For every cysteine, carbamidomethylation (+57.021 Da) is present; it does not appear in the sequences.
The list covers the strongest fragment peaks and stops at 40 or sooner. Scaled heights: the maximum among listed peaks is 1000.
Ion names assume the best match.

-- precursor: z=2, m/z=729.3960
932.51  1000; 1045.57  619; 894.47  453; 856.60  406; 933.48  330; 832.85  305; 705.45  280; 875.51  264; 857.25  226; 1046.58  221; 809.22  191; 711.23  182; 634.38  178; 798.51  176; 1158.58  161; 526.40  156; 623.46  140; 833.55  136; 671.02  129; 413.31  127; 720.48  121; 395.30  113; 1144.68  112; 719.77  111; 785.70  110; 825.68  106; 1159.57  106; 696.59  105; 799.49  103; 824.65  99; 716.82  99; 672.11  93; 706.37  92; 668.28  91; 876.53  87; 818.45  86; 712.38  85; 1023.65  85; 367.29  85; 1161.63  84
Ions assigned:
  634.38 y6
  705.45 y7
  818.45 y8
  875.51 y9
  932.51 y10
  1045.57 y11
  1144.68 y12
  413.31 b4
  526.40 b5
  824.65 b9
  395.30 b4-18
  720.48 prec-18^2
  706.37 y7 13C
  876.53 y9 13C
  933.48 y10 13C
  1046.58 y11 13C
Sequences that fit: {"ELAVLGGLAEESAAK": 0.99}
Calculated monoisotopic mass: 1456.7773 Da | Precursor error: +0.1 ppm | Share of listed intensity explained: 51% | Order not fixed by the main ion series: E1-A3, E10-K15

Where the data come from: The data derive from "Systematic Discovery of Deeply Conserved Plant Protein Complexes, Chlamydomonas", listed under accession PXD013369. Organism: Chlamydomonas reinhardtii. Sample details: run type: fraction series; material: whole cells; fraction: 50. Cleavage enzyme: trypsin. The experiment used CID for fragmentation. Fragment m/z values are accurate only to about 0.5.